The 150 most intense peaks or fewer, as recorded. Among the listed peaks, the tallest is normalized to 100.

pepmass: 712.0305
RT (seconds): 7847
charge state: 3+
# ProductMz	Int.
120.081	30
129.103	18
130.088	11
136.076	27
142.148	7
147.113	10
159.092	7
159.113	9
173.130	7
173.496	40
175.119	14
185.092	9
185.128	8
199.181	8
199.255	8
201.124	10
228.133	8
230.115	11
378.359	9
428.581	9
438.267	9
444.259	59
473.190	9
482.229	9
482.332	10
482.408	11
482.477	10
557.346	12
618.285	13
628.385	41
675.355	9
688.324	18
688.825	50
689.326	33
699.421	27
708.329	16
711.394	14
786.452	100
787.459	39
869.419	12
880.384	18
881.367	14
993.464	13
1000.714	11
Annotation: 136.076: immonium Y, 173.130: int. LS-CO, 175.119: y1+, 185.128: int. AI, 201.124: int. LS, 230.115: int. TAG, 444.259: y4+, 557.346: y5+, 628.385: y6+, 699.421: y7+, 708.329: b7+, 786.452: y8+, 787.459: y8+ 13C, 880.384: b9+, 993.464: b10+
Proposed sequence: YN[+0.9840]STAGIGDLNQLSAAIPATR [0.85]
Mods: deamidation on N2; Formula: C91H148N26O33; Monoisotopic mass: 2133.0702 Da; Precursor mass error: -0.3 ppm; Matched intensity: 49%; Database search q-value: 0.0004; Precursor neutral mass: 2133.070 Da; Order not fixed by the main ion series: Y1-I7, G8-D9, N11-L13, P18-T20

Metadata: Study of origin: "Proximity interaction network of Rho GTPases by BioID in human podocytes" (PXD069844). The material is from Homo sapiens. The digesting enzyme was trypsin. For these measurements the instrument was Orbitrap Fusion.